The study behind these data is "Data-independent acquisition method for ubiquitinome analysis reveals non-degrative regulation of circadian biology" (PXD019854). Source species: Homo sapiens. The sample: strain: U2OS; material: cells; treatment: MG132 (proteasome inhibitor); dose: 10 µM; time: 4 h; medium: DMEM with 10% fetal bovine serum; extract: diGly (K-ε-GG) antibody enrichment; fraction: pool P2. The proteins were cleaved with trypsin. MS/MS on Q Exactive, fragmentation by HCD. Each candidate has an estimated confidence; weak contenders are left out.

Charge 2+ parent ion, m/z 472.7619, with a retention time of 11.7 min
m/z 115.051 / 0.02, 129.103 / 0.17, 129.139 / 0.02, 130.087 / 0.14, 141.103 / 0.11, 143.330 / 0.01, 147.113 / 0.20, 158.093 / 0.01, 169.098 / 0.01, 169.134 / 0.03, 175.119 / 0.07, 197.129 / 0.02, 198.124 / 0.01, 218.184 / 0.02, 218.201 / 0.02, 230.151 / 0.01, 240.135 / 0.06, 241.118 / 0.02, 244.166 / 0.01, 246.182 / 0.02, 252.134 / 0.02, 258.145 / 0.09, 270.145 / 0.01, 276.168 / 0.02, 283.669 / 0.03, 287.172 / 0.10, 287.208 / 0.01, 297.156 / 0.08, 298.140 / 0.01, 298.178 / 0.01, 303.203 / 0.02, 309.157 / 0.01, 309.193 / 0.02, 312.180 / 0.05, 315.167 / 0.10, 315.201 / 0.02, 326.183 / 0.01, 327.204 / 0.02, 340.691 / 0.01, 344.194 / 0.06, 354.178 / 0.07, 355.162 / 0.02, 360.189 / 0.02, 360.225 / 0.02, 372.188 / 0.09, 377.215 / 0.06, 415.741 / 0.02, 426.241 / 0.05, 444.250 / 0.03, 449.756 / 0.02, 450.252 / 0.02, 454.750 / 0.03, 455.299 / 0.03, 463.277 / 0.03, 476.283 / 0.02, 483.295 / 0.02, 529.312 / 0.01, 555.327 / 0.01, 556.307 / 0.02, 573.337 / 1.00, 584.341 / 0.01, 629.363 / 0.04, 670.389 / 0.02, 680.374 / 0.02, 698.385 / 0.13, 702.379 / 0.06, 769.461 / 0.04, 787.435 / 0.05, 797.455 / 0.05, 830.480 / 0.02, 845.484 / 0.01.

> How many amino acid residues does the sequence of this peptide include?
Residues: 7.

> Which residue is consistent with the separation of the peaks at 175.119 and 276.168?
A gap of 101.049 fits threonine (T), residue mass 101.048.

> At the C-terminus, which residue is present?
R (arginine).

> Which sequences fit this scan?
K[+114.0429]EPVTTR
Certainty: firm

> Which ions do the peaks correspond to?
* 158.093 = y(1)-17
* 169.134 = internal-PV-28
* 175.119 = y(1)
* 197.129 = internal-PV
* 276.168 = y(2)
* 287.172 = y(5)^2+
* 298.178 = internal-PVT
* 344.194 = a(2)
* 354.178 = b(2)-18
* 355.162 = b(2)-17
* 360.189 = y(3)-17
* 372.188 = b(2)
* 377.215 = y(3)
* 476.283 = y(4)
* 555.327 = y(5)-18
* 556.307 = y(5)-17
* 573.337 = y(5)
* 702.379 = y(6)

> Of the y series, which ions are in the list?
y1, y2, y3, y4, y5 and y6.

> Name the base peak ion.
The ion observed at m/z 573.337 is y(5). It represents the last 5 residues (PVTTR), charge 1+.

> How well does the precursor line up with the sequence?
From the calculated m/z, 472.7616, an error of +0.6 ppm follows.